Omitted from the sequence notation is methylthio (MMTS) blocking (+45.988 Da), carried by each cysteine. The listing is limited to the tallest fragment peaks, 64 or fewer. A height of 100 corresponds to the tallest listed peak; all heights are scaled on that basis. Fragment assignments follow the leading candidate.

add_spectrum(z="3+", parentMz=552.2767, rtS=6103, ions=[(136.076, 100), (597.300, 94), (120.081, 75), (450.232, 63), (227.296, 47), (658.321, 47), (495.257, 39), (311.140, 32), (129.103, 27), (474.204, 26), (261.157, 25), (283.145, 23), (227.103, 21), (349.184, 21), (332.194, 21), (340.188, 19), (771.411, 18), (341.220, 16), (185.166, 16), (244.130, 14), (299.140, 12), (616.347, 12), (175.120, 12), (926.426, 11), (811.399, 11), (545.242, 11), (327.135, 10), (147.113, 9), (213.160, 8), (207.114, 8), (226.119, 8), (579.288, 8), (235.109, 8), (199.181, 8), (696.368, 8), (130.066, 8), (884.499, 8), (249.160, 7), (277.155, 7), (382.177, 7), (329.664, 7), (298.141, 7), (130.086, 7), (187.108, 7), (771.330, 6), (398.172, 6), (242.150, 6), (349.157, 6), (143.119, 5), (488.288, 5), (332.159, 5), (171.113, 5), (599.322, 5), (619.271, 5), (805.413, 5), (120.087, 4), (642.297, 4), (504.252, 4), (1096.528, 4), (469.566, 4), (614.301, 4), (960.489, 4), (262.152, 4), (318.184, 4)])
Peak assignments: [(147.11, "y(1)"), (261.16, "y(2)"), (332.19, "y(3)"), (495.26, "y(4)"), (658.32, "y(5)"), (329.66, "y(5)(2+)"), (771.41, "y(6)"), (311.14, "b(2)"), (474.20, "b(3)"), (545.24, "b(4)"), (642.30, "b(5)"), (771.33, "b(6)"), (129.10, "y(1)-18"), (130.09, "y(1)-17"), (244.13, "y(2)-17"), (283.15, "a(2)"), (614.30, "a(5)"), (207.11, "int YA-28"), (227.10, "int PE"), (235.11, "int YA"), (249.16, "int LY-28"), (277.16, "int LY"), (298.14, "int APE"), (299.14, "int YY-28"), (327.14, "int YY"), (332.16, "int YAP"), (340.19, "int PEL"), (382.18, "int FYA"), (398.17, "int YYA"), (120.08, "Imm-F"), (136.08, "Imm-Y")]
Call: YFYAPELLYYANK
Certainty: 99%
PTMs: none; Chemical formula: C83H111N15O21; Theoretical neutral mass: 1653.8079 Da; Error: +0.2 ppm; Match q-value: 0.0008; From protein: Albumin (ALB, P02769); Residues: 171-183; Protein's organism: Bos taurus; Stretches of unproven order: Y1-F2

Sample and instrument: Source organism: Arabidopsis thaliana. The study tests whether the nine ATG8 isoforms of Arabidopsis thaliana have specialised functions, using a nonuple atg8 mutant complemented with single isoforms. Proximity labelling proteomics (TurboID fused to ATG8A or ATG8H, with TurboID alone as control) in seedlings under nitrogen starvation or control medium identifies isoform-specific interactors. The digesting enzyme was trypsin. Mass spectrometer: Orbitrap Exploris 480. Fragmentation method: HCD.